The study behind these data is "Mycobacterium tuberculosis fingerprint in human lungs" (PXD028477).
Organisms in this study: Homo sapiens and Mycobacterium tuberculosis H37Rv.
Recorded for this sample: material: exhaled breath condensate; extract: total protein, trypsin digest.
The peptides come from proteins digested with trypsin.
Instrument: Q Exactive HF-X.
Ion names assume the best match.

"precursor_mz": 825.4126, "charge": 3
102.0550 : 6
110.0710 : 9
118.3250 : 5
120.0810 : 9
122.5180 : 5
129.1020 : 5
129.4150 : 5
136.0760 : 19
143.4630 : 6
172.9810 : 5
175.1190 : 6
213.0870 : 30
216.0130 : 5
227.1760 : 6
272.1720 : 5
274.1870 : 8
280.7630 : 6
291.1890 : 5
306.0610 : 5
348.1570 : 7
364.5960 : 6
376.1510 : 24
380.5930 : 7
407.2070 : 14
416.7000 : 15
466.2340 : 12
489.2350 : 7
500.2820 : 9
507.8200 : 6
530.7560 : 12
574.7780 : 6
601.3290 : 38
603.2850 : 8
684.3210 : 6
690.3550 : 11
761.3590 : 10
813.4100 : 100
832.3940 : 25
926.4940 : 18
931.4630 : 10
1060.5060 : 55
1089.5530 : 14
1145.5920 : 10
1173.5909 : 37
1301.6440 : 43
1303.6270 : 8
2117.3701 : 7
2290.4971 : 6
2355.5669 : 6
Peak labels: 813.4100 y7; 1060.5060 b10; 1301.6440 y11; 601.3290 y5; 1173.5909 b11; 213.0870 internal PD; 832.3940 b8; 376.1510 internal PDY; 136.0760 Y immonium; 926.4940 y8; 416.7000 b8^2; 1089.5530 y9; 407.2070 y7^2; 466.2340 b9^2; 530.7560 b10^2; 931.4630 b9; 1145.5920 a11; 761.3590 b7; 500.2820 y4; 603.2850 b5; 274.1870 y2; 489.2350 internal LPDY; 102.0550 E immonium; 175.1190 y1
Top hit: YRPADSAAVELPDYLPDTPEVR (99%)
Modified residues: none; Precursor error: +1.4 ppm; Intensity explained: 77%; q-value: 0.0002; From protein: Probable sulfatase (atsG, Q6MX51); Residues: 172-193; Precursor neutral mass: 2473.216 Da